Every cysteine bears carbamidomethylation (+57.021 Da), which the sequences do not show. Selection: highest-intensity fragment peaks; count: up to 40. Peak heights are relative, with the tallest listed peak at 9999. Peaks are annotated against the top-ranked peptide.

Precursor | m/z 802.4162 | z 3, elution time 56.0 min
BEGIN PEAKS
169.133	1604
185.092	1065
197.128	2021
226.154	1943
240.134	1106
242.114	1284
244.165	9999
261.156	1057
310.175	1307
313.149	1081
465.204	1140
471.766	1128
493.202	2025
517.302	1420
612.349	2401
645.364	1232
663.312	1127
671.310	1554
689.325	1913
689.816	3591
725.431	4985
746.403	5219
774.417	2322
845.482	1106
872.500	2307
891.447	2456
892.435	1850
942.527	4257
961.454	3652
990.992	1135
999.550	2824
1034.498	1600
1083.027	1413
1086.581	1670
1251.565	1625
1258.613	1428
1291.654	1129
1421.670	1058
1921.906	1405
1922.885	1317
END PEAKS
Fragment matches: 517.302 (y4), 645.364 (y5 +Q), 746.403 (y6 +T), 845.482 (y7 +V), 942.527 (y8 +P), 471.766 (y8(2+)), 999.550 (y9 +G), 1086.581 (y10 +S), 1258.613 (y12 +GD), 612.349 (b6), 725.431 (b7 +I), 872.500 (b8 +F), 242.114 (int. SGP)
Best hit: KANNLAIFTSSGDSGPVTQEQLK
Confidence: 99%
Chemical formula: C103H169N29O37; Precursor error: +1.4 ppm; Matched intensity: 37%; Bonds covered: 11 of 22; Protein: RHD domain-containing protein (DPMN_096311, A0A9D4L9H9); Protein's organism: Dreissena polymorpha; Measured neutral mass: 2404.227 Da; Stretches of unproven order: K1-A6, T9-S11, G12-D13, E20-K23

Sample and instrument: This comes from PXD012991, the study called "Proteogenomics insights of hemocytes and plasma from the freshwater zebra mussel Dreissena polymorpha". Species sampled: Dreissena polymorpha. The digestion used trypsin. Instrument used: Q Exactive.